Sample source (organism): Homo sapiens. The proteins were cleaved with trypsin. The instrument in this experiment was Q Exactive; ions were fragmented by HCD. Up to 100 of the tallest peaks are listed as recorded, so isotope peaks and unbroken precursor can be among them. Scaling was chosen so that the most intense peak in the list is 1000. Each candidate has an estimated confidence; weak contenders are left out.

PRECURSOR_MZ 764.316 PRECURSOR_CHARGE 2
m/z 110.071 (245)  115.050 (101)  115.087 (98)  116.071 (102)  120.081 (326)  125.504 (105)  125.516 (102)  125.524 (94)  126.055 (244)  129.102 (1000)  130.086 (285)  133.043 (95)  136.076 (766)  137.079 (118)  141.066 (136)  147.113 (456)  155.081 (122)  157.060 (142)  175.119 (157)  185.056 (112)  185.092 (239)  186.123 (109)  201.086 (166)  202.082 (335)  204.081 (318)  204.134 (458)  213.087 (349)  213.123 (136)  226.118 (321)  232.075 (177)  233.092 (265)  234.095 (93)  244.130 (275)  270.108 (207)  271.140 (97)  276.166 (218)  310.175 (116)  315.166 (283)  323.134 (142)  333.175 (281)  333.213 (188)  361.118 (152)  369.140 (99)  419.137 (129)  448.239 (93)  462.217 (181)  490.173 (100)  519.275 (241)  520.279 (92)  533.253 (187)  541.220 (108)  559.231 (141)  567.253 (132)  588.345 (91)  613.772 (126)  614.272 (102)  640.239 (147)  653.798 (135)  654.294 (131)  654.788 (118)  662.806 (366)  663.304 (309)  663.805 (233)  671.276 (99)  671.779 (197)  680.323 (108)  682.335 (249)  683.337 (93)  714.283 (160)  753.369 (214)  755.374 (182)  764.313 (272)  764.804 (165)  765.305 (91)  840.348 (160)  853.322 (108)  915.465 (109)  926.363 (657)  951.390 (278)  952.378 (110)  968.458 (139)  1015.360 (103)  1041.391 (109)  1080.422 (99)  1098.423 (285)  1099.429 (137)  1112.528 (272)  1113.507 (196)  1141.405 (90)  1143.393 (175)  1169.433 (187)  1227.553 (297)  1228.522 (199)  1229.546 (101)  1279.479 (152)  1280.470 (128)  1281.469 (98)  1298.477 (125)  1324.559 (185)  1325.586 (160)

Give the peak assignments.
[(120.081, "imm(F)"), (129.102, "y1-H2O"), (130.086, "y1-NH3"), (133.043, "imm(C(cam))"), (147.113, "y1"), (186.123, "y2-H2O"), (204.134, "y2"), (315.166, "y3-H2O"), (333.175, "y3"), (462.217, "y4"), (533.253, "y5"), (541.220, "b5-H2O"), (559.231, "b5"), (613.772, "y10²⁺"), (614.272, "y10²⁺ isotope"), (671.276, "y11²⁺"), (680.323, "y6"), (764.313, "precursor²⁺"), (840.348, "y7"), (951.390, "y8-H2O"), (952.378, "y8-NH3"), (1080.422, "y9-H2O"), (1098.423, "y9"), (1099.429, "y9 isotope"), (1324.559, "y11-NH3")]

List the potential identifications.
ADDKET[+27.9949]C[+57.0215]FAEEGK
How sure: 90%

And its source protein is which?
Albumin (ALB, P02768), residues 585 to 597.

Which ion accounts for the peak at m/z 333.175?
Ion: y3. m/z: 333.175. Corresponds to the last 3 residues (EGK), charge 1+.

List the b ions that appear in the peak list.
b5.

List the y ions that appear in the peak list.
y1, y2, y3, y4, y5, y6, y7, y9, y10 and y11.